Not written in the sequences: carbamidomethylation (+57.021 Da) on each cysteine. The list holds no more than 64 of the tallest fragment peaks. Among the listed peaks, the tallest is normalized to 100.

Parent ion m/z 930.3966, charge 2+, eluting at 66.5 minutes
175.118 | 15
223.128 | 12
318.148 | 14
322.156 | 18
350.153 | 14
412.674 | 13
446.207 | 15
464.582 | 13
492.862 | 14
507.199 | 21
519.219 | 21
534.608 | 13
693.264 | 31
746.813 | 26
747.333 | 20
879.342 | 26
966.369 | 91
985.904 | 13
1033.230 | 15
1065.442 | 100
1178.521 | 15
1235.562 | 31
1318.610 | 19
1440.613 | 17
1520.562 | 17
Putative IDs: {"WYQM[+15.9949]GIVSWGEGCDR": "very high"}
PTMs: oxidation on M4; Calculated monoisotopic mass: 1858.7767 Da; Mass error: +1.1 ppm; Share of listed intensity explained: 69%; Cleavages seen: 9 of 14; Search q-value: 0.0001; Precursor neutral mass: 1858.779 Da
Peak identities: 175.12 = y_1+, 318.15 = internal M[+15.9949]GI, 322.16 = a_2+, 350.15 = b_2+, 446.21 = internal QM[+15.9949]GI, 507.20 = y_4+, 693.26 = y_6+, 746.81 = y_13-H2O++, 879.34 = y_7+, 966.37 = y_8+, 1065.44 = y_9+, 1178.52 = y_10+, 1235.56 = y_11+

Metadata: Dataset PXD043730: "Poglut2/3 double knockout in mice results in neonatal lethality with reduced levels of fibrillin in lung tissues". Biological source: Mus musculus. Digest: trypsin. The measurements used Q Exactive as the mass spectrometer and HCD for fragmentation.